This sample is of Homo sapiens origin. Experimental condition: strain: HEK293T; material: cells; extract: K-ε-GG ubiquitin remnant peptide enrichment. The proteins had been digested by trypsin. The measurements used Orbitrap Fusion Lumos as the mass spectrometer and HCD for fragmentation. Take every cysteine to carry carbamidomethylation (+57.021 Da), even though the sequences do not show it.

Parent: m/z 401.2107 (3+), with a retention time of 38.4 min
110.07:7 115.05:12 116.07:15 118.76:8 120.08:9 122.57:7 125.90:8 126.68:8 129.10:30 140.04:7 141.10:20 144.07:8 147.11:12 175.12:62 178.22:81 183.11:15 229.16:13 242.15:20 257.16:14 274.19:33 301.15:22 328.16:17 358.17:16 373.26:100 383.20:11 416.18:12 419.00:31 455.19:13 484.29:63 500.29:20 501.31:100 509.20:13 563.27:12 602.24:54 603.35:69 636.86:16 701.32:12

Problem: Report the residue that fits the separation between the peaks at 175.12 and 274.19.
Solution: The spacing comes out at 99.07. That corresponds to valine (V), residue mass 99.07.

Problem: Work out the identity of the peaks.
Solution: y1 = 175.12; y2 = 274.19; y3 = 373.26; y4 = 501.31; b2 = 358.17; b4 = 602.24; b5 = 701.32; y2-NH3 = 257.16; y4-NH3 = 484.29; b3-H2O = 455.19

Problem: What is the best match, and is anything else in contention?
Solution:
#1 K[GG]DDEVQVVR, 0.99

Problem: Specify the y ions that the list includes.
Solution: y1, y2, y3 and y4.